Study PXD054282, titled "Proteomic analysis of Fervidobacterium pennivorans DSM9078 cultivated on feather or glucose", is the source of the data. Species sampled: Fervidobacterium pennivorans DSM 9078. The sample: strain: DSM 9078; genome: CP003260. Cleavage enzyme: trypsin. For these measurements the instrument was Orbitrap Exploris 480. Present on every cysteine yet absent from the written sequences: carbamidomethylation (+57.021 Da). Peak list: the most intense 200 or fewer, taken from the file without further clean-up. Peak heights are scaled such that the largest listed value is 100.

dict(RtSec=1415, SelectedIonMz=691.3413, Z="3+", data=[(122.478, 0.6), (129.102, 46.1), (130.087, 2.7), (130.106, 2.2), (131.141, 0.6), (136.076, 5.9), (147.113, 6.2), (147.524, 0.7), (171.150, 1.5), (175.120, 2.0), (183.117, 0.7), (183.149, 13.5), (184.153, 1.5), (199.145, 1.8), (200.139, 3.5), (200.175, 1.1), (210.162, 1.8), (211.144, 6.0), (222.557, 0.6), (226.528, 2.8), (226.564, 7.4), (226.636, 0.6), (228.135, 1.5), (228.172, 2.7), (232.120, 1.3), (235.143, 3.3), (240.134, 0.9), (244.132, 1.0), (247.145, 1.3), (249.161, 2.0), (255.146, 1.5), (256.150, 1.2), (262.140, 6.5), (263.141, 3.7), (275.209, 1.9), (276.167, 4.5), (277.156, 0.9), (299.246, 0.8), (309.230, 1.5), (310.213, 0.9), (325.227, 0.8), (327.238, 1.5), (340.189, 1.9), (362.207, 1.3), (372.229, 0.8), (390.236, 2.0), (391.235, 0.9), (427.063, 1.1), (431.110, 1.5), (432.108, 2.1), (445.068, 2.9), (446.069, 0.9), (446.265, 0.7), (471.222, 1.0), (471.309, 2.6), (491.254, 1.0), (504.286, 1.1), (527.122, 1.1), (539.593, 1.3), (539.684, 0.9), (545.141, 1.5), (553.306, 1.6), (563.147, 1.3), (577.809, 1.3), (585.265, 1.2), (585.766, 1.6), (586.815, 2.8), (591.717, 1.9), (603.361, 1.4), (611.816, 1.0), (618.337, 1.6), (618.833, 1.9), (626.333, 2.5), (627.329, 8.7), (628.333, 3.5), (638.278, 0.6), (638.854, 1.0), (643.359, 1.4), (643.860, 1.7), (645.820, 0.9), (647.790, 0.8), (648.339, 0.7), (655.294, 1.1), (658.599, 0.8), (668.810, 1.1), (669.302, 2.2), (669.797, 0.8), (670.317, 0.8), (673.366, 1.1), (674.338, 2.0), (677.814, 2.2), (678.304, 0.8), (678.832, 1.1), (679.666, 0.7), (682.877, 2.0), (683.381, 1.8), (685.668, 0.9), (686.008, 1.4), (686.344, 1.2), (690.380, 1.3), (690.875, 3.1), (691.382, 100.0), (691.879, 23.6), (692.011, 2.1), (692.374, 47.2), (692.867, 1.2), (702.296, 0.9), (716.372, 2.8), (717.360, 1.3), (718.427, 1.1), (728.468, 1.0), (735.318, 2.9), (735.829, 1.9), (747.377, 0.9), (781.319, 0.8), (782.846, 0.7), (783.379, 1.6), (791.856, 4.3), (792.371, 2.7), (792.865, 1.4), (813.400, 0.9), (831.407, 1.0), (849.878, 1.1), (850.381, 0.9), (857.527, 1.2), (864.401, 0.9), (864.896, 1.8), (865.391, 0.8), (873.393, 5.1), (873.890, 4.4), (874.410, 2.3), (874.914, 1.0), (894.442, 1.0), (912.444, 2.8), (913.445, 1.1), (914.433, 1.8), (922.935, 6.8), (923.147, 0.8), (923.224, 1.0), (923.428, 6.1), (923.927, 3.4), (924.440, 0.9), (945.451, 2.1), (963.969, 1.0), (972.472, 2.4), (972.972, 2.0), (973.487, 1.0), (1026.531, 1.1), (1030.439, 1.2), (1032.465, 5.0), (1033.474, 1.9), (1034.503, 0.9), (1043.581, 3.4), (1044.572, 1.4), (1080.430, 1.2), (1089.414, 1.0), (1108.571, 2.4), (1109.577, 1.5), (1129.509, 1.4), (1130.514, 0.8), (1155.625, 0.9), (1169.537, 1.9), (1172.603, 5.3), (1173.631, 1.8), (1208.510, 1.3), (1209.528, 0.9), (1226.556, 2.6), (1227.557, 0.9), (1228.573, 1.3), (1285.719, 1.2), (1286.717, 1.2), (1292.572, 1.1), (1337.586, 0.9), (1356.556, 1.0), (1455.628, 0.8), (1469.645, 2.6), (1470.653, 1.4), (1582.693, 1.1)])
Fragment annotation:
147.11 → y1 +K
262.14 → y2 +D
390.24 → y3 +K
553.31 → y4 +Y
277.16 → y4²⁺
716.37 → y5 +Y
831.41 → y6 +D
945.45 → y7 +N
1032.47 → y8 +S
1169.54 → y9 +H
585.27 → y9²⁺
1226.56 → y10 +G
677.81 → y11²⁺ +Q
1469.65 → y12 +D
735.32 → y12²⁺
1582.69 → y13 +I
791.86 → y13²⁺
873.39 → y14²⁺ +Y
922.94 → y15²⁺ +V
972.47 → y16²⁺ +V
228.17 → b2 +KV
327.24 → b3 +V
718.43 → b6 +YID
678.83 → b12²⁺
129.10 → y1-H2O
130.09 → y1-NH3
244.13 → y2-H2O
372.23 → y3-H2O
1208.51 → y10-H2O
1209.53 → y10-NH3
1337.59 → y11-NH3
668.81 → y11-H2O²⁺
669.30 → y11-NH3²⁺
782.85 → y13-H2O²⁺
864.40 → y14-H2O²⁺
864.90 → y14-NH3²⁺
914.43 → y15-NH3²⁺
963.97 → y16-NH3²⁺
210.16 → b2-H2O
211.14 → b2-NH3
309.23 → b3-H2O
310.21 → b3-NH3
670.32 → b12-NH3²⁺
200.18 → a2
299.25 → a3
685.67 → precursor-NH3³⁺
362.21 → int. VVY
491.25 → int. VYID
136.08 → immonium Y
130.11 → y1-H2O+i
391.24 → y3+i
585.77 → y9²⁺+i
669.80 → y11-NH3²⁺+i
686.01 → precursor-NH3³⁺+i
686.34 → precursor-NH3³⁺+2i
865.39 → y14-NH3²⁺+i
873.89 → y14²⁺+i
972.97 → y16²⁺+i
1033.47 → y8+i
1227.56 → y10+i
1470.65 → y12+i
Rank 1: KVVYIDQGHSNDYYKDK (99%)
PTMs: none | Chemical formula: C93H138N24O30 | Calculated monoisotopic mass: 2071.0011 Da | Precursor error: +0.5 ppm | Share of listed intensity explained: 31% | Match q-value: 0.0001 | Source protein: Polymerase/histidinol phosphatase N-terminal domain-containing protein (Ferpe_0423, H9UAM0) | Species: Fervidobacterium pennivorans | Precursor neutral mass: 2071.002 Da | Residues whose order the peaks leave open: none